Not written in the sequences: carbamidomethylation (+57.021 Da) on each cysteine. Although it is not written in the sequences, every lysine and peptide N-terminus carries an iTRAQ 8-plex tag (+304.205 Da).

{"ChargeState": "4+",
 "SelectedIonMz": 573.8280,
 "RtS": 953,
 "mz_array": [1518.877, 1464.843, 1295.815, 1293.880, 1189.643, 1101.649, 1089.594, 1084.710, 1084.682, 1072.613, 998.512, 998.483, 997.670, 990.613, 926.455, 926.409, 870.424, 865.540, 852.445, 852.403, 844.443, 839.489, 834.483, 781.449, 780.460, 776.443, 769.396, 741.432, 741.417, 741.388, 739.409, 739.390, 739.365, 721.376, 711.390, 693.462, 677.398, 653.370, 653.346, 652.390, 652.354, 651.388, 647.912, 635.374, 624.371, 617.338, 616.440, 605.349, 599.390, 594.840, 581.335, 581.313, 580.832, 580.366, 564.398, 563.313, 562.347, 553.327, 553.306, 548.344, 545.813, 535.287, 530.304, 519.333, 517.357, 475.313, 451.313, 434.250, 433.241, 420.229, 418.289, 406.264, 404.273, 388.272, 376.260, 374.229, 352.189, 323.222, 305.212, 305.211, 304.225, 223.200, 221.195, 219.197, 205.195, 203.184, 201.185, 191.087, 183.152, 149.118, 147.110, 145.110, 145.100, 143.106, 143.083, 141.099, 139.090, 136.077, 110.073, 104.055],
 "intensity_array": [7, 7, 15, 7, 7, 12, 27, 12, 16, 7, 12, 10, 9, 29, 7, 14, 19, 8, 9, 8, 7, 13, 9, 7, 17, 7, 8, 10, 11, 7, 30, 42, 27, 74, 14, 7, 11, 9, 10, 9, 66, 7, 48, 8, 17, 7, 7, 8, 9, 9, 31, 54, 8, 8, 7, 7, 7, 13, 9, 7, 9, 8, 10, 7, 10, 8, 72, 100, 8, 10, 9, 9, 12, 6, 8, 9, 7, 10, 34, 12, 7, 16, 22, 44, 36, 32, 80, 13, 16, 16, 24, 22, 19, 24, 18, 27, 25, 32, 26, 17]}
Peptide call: EFASMQPLSNKK - high
Calculated mass: 2291.3076 Da
Mass error: -10.7 ppm
Intensity explained: 31%
Backbone bonds with an ion: 9 of 11
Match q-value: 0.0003
Measured neutral mass: 2291.283 Da
Labelled peaks:
- 451.313: y1
- 1084.682: y4
- 599.390: y5²⁺
- 647.912: y6²⁺
- 434.250: b1
- 581.313: b2
- 652.354: b3
- 739.390: b4
- 870.424: b5
- 998.483: b6
- 563.313: b2-H2O
- 721.376: b4-H2O
- 553.327: a2
- 711.390: a4
- 305.211: intact tag

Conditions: Sample source (organism): Arachis hypogaea. Sample details: run type: fraction series; material: shell; extract: high-pH reversed-phase peptide fraction; itraq channels: mixed treatment conditions. Peptides were produced with trypsin as the protease. The mass spectrometer was TripleTOF 5600.